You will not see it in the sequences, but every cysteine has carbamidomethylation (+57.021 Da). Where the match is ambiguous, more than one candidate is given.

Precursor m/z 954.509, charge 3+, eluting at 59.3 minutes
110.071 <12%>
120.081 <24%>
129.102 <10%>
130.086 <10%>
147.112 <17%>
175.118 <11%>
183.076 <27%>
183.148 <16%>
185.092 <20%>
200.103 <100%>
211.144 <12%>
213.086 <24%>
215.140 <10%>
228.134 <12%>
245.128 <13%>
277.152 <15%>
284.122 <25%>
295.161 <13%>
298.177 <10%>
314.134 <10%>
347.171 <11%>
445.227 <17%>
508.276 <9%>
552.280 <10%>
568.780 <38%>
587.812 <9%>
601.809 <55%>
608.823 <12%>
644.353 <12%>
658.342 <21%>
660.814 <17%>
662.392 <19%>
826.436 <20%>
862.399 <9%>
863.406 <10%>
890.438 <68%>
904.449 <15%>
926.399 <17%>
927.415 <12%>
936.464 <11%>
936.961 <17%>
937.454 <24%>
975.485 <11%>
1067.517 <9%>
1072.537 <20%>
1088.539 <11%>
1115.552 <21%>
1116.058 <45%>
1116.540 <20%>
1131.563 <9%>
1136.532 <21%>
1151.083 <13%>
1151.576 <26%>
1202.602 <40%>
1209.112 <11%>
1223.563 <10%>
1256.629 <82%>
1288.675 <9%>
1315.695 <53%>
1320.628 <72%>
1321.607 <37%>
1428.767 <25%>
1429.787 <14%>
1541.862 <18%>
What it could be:
1. VQALLHPNEEALILPSPISVEM[Oxidation]SAMR | 65%
2. VQALLHPNEEALILPSPISVEMSAM[Oxidation]R | 25%
The peaks do not settle the modification site.
Ions assigned under the best match: 175.118 y1, 926.399 y8, 1136.532 y10, 568.780 y10 2+, 1223.563 y11, 1320.628 y12, 660.814 y12 2+, 228.134 b2, 662.392 b6, 1131.563 b10, 1202.602 b11, 601.809 b11 2+, 1315.695 b12, 658.342 b12 2+, 1428.767 b13, 1541.862 b14, 862.399 y8-CH4SO, 975.485 y9-CH4SO, 1072.537 y10-CH4SO, 1256.629 y12-CH4SO, 110.071 H immonium, 863.406 y8-CH4SO iso1

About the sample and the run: Digestion: trypsin. Acquisition details: instrument Q Exactive, fragmentation HCD.